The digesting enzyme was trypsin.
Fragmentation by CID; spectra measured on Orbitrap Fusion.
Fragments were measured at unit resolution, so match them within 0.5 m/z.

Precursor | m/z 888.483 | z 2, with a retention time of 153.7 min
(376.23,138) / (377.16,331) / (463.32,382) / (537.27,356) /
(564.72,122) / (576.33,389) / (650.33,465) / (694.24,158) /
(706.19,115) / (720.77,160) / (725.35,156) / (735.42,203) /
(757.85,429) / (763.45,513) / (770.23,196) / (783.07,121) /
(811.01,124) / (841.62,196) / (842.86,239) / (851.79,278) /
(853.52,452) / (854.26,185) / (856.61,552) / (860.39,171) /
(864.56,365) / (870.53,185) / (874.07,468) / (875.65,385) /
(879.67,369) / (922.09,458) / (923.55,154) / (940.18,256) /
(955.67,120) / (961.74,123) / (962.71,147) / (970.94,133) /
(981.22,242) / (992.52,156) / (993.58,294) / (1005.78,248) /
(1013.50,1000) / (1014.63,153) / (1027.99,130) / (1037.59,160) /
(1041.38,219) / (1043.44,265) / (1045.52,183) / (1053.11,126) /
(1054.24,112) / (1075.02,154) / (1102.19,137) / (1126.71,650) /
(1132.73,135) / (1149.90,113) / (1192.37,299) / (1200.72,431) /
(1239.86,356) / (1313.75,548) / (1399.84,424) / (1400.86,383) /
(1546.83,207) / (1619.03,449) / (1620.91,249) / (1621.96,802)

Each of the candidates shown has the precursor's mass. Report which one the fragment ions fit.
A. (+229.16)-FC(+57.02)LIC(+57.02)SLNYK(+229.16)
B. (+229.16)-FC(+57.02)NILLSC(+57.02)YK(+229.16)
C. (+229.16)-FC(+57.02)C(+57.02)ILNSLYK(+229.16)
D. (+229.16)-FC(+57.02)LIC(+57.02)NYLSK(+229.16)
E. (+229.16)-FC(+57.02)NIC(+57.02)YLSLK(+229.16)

D, which is (+229.16)-FC(+57.02)LIC(+57.02)NYLSK(+229.16).

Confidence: firm
Assigned peaks: 376.23 (y1); 463.32 (y2); 576.33 (y3); 853.52 (y5); 1013.50 (y6); 1126.71 (y7); 1239.86 (y8); 1399.84 (y9); 377.16 (b1); 537.27 (b2); 650.33 (b3); 763.45 (b4); 923.55 (b5); 1037.59 (b6); 1200.72 (b7); 1313.75 (b8); 735.42 (a4); 879.67 (precursor-H2O^2); 1014.63 (y6 isotope); 1400.86 (y9 isotope)